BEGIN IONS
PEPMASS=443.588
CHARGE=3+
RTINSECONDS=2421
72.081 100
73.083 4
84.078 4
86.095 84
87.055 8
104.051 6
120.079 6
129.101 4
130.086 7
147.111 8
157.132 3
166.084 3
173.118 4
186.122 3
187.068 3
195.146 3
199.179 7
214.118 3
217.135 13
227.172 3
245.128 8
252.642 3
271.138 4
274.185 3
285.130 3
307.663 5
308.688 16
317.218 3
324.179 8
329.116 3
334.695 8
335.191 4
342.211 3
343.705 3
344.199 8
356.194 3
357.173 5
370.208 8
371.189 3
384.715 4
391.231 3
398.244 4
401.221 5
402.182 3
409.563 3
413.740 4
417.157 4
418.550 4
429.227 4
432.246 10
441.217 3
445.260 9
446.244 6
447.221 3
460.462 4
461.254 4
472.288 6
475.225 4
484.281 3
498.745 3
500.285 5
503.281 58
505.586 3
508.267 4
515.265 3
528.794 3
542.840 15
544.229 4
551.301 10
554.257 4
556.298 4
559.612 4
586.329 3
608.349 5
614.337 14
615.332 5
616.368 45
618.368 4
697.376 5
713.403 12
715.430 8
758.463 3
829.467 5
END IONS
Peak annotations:
147.111 → y1+
317.218 → y3+
432.246 → y4+
503.281 → y5+
616.368 → y6+
308.688 → y6++
715.430 → y7+
829.467 → y8+
245.128 → b2+
344.199 → b3+
401.221 → b4+
500.285 → b5+
614.337 → b6+
713.403 → b7+
129.101 → y1-H2O+
130.086 → y1-NH3+
484.281 → y10-H2O++
217.135 → a2+
186.122 → int. VN-CO
214.118 → int. VN
271.138 → int. GVN
370.208 → int. VGVN
371.189 → int. LADA
72.081 → immonium V
86.095 → immonium L/I
87.055 → immonium N
104.051 → immonium M
73.083 → immonium V isotope
Best candidate: MLVGVNVLADAVK
ID confidence: 99%
Not ruled out: -
Modified residues: none | Matched intensity: 65% | Backbone bonds with an ion: 10 of 12 | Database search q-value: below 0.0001 | Species: Pseudomonas putida | Observed mass: 1327.742 Da | Residues the ladder does not order: M1-L2, A11-V12

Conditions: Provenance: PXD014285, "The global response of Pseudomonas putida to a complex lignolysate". Material from Pseudomonas putida KT2440 was analysed. Sample conditions: strain: KT2440; material: cell pellet; time: 10 hours. Protein digestion was performed with trypsin. Mass spectrometer used: 6550 iFunnel Q-TOF LC/MS.